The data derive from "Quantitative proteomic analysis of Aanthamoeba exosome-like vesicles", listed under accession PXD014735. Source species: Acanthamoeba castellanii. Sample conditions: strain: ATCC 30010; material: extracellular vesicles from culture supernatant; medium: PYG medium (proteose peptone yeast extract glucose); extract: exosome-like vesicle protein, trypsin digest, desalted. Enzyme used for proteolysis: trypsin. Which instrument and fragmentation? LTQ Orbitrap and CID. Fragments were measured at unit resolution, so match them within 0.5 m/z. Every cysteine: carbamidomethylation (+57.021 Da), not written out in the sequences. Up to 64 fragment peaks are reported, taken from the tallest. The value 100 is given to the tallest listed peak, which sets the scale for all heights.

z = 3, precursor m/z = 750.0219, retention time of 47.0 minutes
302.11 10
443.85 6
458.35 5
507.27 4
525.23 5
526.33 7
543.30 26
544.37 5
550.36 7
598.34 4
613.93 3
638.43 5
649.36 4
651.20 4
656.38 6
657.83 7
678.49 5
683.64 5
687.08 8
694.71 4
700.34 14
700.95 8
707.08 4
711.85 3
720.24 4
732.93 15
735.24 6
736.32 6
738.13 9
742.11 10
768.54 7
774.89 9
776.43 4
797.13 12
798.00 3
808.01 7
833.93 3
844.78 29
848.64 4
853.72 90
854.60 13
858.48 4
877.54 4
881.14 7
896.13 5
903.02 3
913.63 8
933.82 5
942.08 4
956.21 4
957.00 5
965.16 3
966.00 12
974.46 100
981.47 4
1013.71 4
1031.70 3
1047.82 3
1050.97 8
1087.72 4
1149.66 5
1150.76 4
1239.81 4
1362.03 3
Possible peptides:
1) SRPTQELTWGSEGYLPGSPGE	strong, 90%
Molecular formula: C98H146N26O35
Monoisotopic mass: 2247.0444 Da
Intensity explained: 48%
Backbone bonds with an ion: 6 of 20
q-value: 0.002
Termini: one end was not made by the enzyme
Ion assignments: 974.46 [b18++]; 853.72 [b15++]; 543.30 [y6]; 797.13 [b14++]; 302.11 [y3]; 687.08 [b12++]; 913.63 [b8]; 656.38 [y7]; 1149.66 [y12]; 544.37 [y6 13C]; 525.23 [y6-H2O]; 638.43 [y7-H2O]; 1150.76 [y12 13C]; 858.48 [y9-H2O]